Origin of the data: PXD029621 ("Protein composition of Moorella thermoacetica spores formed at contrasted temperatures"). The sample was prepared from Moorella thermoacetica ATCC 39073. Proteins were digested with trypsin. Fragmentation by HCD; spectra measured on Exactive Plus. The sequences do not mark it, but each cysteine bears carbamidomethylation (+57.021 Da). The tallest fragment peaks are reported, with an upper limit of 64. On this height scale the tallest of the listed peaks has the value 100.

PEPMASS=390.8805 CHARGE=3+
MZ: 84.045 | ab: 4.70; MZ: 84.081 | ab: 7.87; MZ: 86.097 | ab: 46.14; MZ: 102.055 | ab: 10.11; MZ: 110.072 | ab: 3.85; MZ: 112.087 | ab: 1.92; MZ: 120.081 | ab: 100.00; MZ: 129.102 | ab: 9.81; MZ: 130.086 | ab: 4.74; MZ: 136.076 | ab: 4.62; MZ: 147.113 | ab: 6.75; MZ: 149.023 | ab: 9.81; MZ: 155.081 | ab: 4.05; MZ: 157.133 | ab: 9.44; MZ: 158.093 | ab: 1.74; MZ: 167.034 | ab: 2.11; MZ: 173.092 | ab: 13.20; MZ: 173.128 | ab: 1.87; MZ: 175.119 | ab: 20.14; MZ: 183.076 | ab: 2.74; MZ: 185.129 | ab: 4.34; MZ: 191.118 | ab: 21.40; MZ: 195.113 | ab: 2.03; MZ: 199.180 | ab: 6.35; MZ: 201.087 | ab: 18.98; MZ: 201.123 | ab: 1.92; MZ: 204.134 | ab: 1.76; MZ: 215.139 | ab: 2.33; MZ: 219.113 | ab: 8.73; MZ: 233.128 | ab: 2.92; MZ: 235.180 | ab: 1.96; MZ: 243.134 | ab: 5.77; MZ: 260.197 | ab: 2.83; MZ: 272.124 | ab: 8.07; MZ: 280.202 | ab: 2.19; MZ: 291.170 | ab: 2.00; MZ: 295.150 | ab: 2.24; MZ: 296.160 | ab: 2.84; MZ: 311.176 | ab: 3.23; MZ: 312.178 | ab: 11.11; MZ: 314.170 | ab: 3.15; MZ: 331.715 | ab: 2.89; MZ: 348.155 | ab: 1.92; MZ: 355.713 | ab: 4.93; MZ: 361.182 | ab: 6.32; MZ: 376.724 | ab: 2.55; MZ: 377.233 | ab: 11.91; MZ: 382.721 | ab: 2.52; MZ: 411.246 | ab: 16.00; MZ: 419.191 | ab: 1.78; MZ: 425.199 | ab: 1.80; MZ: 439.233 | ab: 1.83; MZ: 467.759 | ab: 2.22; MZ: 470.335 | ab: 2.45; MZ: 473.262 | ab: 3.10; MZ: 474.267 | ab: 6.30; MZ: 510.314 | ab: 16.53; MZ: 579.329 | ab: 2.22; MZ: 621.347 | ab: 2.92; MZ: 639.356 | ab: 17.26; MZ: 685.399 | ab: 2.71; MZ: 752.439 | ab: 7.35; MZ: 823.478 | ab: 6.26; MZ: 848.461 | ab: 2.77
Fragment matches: 120.08: imm. F; 86.10: imm. L/I; 191.12: a2; 175.12: y1; 201.09: int. AE; 639.36: y5; 510.31: y4; 411.25: y3; 173.09: int. AE-28; 312.18: y2; 102.06: imm. E; 157.13: int. AL-28; 219.11: b2; 272.12: int. AEA; 752.44: y6; 823.48: y7; 243.13: int. LE; 84.05: imm. E-18; 185.13: int. AL; 110.07: imm. H; 311.18: y5-18(2+); 314.17: int. EAL; 621.35: y5-18; 296.16: int. EAL-18; 183.08: int. AE-18; 376.72: y6(2+); 215.14: int. LE-28; 295.15: y2-17; 467.76: y8-18(2+); 112.09: imm. R-17; 348.16: b3; 419.19: b4; 158.09: y1-17
Likeliest peptide: FAEALEVVHR
ID confidence: confident, 99%
Mods: none; Chemical formula: C53H83N15O15; Mass error: +0.3 ppm; Bond coverage: 8 of 9; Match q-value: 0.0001; Precursor neutral mass: 1169.620 Da